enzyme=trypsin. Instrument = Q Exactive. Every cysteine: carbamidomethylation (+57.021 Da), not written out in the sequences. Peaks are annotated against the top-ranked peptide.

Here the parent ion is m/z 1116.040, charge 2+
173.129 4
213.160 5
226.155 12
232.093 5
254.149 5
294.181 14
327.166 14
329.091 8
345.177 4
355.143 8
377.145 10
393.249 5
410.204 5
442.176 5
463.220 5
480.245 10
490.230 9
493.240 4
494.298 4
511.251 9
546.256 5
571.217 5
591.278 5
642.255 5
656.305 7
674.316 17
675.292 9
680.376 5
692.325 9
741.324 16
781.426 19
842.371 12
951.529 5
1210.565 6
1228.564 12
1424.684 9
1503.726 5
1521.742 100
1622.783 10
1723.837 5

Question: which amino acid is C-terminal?
Lysine, K.

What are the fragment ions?
1521.742 [y13], 781.426 [y6], 294.181 [y2], 377.145 [b4-H2O], 1622.783 [y14], 490.230 [b5-H2O], 1424.684 [y12], 692.325 [b7-H2O], 355.143 [internal-PPC], 393.249 [y3], 591.278 [b6-H2O], 680.376 [y5], 1723.837 [y15], 571.217 [internal-PPCSE], 442.176 [internal-PPCS], 951.529 [y8], 1503.726 [y13-H2O], 232.093 [internal-SGS], 642.255 [internal-PPCSEA], 494.298 [y4], 345.177 [internal-SGSL]

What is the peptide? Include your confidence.
#1 YSGSLTTPPCSEAVTWTVFK 99%